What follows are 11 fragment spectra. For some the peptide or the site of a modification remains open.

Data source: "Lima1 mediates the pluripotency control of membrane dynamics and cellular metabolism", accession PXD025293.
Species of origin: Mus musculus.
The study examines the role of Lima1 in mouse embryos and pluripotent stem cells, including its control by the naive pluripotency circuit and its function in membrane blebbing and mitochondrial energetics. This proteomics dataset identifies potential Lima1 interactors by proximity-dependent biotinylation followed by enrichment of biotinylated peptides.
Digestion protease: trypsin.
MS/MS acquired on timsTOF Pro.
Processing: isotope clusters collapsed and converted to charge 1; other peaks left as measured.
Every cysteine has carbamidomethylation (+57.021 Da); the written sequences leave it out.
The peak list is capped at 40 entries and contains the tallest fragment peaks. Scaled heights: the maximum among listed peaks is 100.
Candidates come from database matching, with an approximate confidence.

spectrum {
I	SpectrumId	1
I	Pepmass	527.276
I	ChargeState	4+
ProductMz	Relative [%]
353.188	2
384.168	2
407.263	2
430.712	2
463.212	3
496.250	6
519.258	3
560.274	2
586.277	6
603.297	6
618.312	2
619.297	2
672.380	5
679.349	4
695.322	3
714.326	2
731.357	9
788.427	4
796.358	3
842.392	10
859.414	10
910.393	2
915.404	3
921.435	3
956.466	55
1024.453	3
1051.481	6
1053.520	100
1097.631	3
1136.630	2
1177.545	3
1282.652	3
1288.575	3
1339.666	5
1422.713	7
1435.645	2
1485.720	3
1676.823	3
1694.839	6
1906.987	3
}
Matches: {"AQLVHAFHTTEAQHQFLK": "85%", "something else": "15%"}
Modified residues: none
Protein: Ribosomal RNA processing protein 1 homolog A (Rrp1, P56183)
Precursor neutral mass: 2105.075 Da
Specificity: one end was not made by the enzyme
Residues whose order the peaks leave open: A1-Q2, L3-V4, H5-A6, H8-E11, A12-Q13, H14-Q15, F16-K18
Annotation:
m/z 407.26: y3
m/z 496.25: y12^3
m/z 618.31: b11^2
m/z 672.38: y5
m/z 1339.67: y11
m/z 1676.82: y14-H2O
m/z 1694.84: y14
m/z 1906.99: y16

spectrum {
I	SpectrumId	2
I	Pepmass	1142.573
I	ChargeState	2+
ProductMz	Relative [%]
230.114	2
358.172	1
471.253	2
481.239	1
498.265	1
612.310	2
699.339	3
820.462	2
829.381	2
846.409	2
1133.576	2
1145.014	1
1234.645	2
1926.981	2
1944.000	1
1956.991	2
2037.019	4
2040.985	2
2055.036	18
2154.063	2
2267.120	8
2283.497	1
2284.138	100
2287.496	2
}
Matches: {"GGNVGINSFGFGGSNVHVILQPN": "90%"}
Modified residues: none
Protein: Fatty acid synthase (Fasn, P19096)
Precursor neutral mass: 2283.131 Da
Specificity: one end was not made by the enzyme
Residues whose order the peaks leave open: G1-V4, G5-I6, G10-F11, G12-V16, H17-I19, P22-N23
Annotation:
m/z 230.11: y2
m/z 358.17: y3
m/z 471.25: y4
m/z 481.24: b6-NH3
m/z 498.27: b6
m/z 612.31: b7
m/z 699.34: b8
m/z 820.46: y7
m/z 829.38: b9-NH3
m/z 846.41: b9
m/z 1133.58: p-H2O^2
m/z 1234.65: y12
m/z 1926.98: b20
m/z 1956.99: y19
m/z 2037.02: b21-H2O
m/z 2055.04: b21
m/z 2284.14: p

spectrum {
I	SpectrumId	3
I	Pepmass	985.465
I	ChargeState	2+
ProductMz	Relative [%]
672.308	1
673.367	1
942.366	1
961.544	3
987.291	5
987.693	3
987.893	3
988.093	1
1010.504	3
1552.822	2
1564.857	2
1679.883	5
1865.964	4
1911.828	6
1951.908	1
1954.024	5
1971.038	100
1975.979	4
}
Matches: {"PYLWLCYNGEIYNHK": "45%", "something else": "55%"}
Precursor neutral mass: 1968.915 Da
Annotation:
m/z 673.37: b5

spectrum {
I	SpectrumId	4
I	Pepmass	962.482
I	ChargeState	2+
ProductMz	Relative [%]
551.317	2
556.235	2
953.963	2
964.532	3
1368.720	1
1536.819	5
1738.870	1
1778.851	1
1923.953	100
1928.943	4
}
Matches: {"GQSDPAPLQHQVDIYQK": "90%"}
Modified residues: none
Precursor neutral mass: 1922.949 Da
Specificity: one end was not made by the enzyme
Residues whose order the peaks leave open: G1-Q2, S3-D4, P5-A6, P7-D13, I14-K17
Annotation:
m/z 551.32: y4
m/z 556.24: b6
m/z 953.96: p-NH3^2
m/z 1368.72: y11
m/z 1536.82: y13
m/z 1738.87: y15
m/z 1923.95: p

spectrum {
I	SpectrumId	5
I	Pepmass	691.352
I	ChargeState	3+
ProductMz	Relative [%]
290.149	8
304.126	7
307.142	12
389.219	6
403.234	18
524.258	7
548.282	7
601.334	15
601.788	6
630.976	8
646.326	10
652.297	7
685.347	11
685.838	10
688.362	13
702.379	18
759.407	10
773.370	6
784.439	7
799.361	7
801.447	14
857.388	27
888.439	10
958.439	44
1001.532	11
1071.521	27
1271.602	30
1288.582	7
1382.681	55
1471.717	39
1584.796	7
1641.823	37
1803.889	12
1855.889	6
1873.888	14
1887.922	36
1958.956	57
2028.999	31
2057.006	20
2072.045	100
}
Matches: {"LAT[-18.0106]YGITVAELTGDHQLCK": "85%", "something else": "15%"}
Modified residues: dehydration on T3
Protein: U5 small nuclear ribonucleoprotein 200 kDa helicase (Snrnp200, Q6P4T2)
Precursor neutral mass: 2071.034 Da
Residues whose order the peaks leave open: T3-Y4, A9-E10, G13-D14, Q16-L17, C18-K19
Annotation:
m/z 304.13: internal T[-18.0106]YG
m/z 307.14: y2
m/z 548.28: y4
m/z 601.33: b6
m/z 685.35: y5
m/z 685.84: y12^2
m/z 702.38: b7
m/z 801.45: b8
m/z 857.39: y7
m/z 958.44: y8
m/z 1001.53: b10
m/z 1071.52: y9
m/z 1271.60: y11
m/z 1471.72: y13
m/z 1584.80: y14
m/z 1641.82: y15
m/z 1887.92: y17
m/z 1958.96: y18
m/z 2072.05: p

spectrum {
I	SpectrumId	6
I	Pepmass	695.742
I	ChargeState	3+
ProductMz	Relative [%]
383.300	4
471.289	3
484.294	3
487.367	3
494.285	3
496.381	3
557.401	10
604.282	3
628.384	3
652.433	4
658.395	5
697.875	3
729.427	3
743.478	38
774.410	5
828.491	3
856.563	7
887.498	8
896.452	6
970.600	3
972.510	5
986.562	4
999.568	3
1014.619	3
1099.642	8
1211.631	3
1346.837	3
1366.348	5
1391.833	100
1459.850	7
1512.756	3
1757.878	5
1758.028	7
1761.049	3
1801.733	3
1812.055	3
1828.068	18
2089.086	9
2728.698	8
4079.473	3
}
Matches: {"ASVAGLKPYVENIWALLLK": "90%"}
Modified residues: none
Protein: Cullin-associated NEDD8-dissociated protein 1 (Cand1, Q6ZQ38)
Precursor neutral mass: 2084.204 Da
Specificity: one end was not made by the enzyme
Residues whose order the peaks leave open: A1-V3, A4-Y9, A15-K19
Annotation:
m/z 557.40: y5
m/z 743.48: y6
m/z 856.56: y7
m/z 887.50: b9
m/z 970.60: y8
m/z 986.56: b10
m/z 1099.64: y9
m/z 1211.63: b12-H2O
m/z 1828.07: y16

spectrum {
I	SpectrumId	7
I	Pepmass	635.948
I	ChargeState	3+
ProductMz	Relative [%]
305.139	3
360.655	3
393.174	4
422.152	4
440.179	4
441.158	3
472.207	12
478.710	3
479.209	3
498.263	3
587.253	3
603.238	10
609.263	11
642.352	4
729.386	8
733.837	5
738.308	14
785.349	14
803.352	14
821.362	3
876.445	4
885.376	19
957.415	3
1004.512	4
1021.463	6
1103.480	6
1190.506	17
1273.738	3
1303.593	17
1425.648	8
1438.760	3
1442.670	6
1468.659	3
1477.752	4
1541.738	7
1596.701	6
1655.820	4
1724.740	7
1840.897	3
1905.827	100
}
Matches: {"QAEE[-18.0106]YLSFAFEHCHR": "40%", "QAE[-18.0106]EYLSFAFEHCHR": "40%", "something else": "20%"}
Protein: PCI domain-containing protein 2 (Pcid2, Q8BFV2)
Precursor neutral mass: 1904.822 Da
Annotation for the first candidate:
m/z 305.14: y4^2
m/z 360.66: y5-H2O^2
m/z 440.18: b4
m/z 472.21: y3
m/z 478.71: y7^2
m/z 479.21: y7^2 13C
m/z 587.25: y9-NH3^2
m/z 603.24: b5
m/z 609.26: y4
m/z 733.84: y11^2
m/z 738.31: y5
m/z 785.35: b7-H2O
m/z 803.35: b7
m/z 885.38: y6
m/z 1021.46: b9
m/z 1103.48: y8
m/z 1190.51: y9
m/z 1303.59: y10
m/z 1905.83: p

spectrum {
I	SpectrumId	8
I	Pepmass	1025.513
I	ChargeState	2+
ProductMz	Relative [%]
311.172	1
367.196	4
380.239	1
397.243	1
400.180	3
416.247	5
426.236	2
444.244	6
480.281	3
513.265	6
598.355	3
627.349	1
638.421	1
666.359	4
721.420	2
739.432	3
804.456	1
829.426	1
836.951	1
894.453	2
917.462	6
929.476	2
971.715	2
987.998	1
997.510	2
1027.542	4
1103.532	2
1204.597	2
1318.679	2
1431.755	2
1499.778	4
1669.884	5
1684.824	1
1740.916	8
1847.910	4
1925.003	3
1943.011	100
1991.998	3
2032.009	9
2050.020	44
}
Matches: none found
Precursor neutral mass: 2049.011 Da

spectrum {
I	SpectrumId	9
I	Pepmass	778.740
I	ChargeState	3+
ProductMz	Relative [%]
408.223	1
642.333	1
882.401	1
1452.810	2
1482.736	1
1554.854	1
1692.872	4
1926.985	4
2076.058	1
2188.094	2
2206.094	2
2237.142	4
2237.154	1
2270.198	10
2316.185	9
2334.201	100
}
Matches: {"PPSM[+15.9949]LNPEFRPSLPLPHFNK": "85%", "something else": "15%"}
Modified residues: oxidation on M4
Protein: WD repeat-containing protein 18 (Wdr18, Q4VBE8)
Precursor neutral mass: 2333.198 Da
Specificity: one end was not made by the enzyme
Residues whose order the peaks leave open: P2-E8, F9-L13, P14-L15, P16-H17, F18-N19
Annotation:
m/z 408.22: y3
m/z 642.33: y5
m/z 882.40: b8
m/z 1452.81: y12
m/z 1482.74: b13
m/z 1692.87: b15
m/z 1926.99: b17
m/z 2188.09: b19
m/z 2237.15: y19
m/z 2334.20: p

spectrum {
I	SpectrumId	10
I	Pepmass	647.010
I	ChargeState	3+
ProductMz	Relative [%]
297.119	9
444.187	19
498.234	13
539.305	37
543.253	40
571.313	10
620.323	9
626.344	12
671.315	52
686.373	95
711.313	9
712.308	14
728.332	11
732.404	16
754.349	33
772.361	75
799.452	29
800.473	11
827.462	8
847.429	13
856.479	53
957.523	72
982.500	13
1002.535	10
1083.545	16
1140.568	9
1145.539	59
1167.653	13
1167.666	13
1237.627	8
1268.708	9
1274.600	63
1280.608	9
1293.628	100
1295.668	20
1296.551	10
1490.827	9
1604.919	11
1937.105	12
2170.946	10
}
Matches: {"QADFVQT[-18.0106]PITGIFGGHIR": "60%", "QAD[-18.0106]FVQTPITGIFGGHIR": "25%", "something else": "15%"}
Protein: Ubiquitin carboxyl-terminal hydrolase 10 (Usp10, P52479)
Precursor neutral mass: 1938.008 Da
Annotation for the first candidate:
m/z 297.12: b3-H2O
m/z 444.19: b4-H2O
m/z 539.31: y5
m/z 543.25: b5-H2O
m/z 671.32: b6-H2O
m/z 686.37: y6
m/z 754.35: b7-H2O
m/z 772.36: b7
m/z 799.45: y7
m/z 856.48: y8
m/z 957.52: y9
m/z 982.50: b9
m/z 1083.55: b10
m/z 1140.57: b11
m/z 1167.67: y11

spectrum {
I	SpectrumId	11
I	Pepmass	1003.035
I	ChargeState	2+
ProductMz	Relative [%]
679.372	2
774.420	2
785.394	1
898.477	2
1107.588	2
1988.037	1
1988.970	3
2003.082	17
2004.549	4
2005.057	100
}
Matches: {"AQTSFLHLGYLPNQLFR": "90%"}
Modified residues: none
Protein: ATP-dependent RNA helicase DDX1 (Ddx1, Q91VR5)
Precursor neutral mass: 2004.055 Da
Specificity: one end was not made by the enzyme
Residues whose order the peaks leave open: A1-L6, G9-L11, P12-R17
Annotation:
m/z 679.37: y11^2
m/z 774.42: y6
m/z 785.39: b7
m/z 898.48: b8
m/z 1107.59: y9
m/z 2005.06: p